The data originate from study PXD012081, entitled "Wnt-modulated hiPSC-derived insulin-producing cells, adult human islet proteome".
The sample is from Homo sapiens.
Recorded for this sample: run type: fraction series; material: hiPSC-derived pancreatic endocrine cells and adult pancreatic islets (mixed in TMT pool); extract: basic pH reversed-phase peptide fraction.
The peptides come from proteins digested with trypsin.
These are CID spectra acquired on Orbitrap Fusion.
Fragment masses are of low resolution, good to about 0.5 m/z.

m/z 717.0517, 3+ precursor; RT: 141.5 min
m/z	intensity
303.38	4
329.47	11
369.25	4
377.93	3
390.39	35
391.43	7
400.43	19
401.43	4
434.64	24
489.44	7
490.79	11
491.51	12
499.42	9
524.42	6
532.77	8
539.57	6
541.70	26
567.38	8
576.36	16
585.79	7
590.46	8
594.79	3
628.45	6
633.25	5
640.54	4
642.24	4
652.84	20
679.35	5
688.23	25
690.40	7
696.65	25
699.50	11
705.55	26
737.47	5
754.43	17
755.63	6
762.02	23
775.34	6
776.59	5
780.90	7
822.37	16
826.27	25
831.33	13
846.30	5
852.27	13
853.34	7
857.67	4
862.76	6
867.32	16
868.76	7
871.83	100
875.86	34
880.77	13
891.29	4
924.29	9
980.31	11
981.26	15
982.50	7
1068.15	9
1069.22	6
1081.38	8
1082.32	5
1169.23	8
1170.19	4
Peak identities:
ion	m/z
y3	390.39
y5	590.46
y7	852.27
y8	981.26
y8^2	491.51
y9	1068.15
b5	754.43
b6	867.32
b8^2	541.70
b13^2	831.33
b14^2	880.77
b15^2	924.29
b14-18^2	871.83
y3+i	391.43
y7+i	853.34
y9+i	1069.22
Candidates, best first:
  [+229.1629]-VPLSQLLTSEDM[+15.9949]TVSQR (99%)
Molecular formula: C88[13C]4H158N23[15N]O32S
Calculated monoisotopic mass: 2148.1299 Da
Error: +1.6 ppm
Share of listed intensity explained: 39%
Cleavages seen: 9 of 16
Protein's organism: Homo sapiens
Stretches of unproven order: V1-Q5, L7-T8, D11-M12, Q16-R17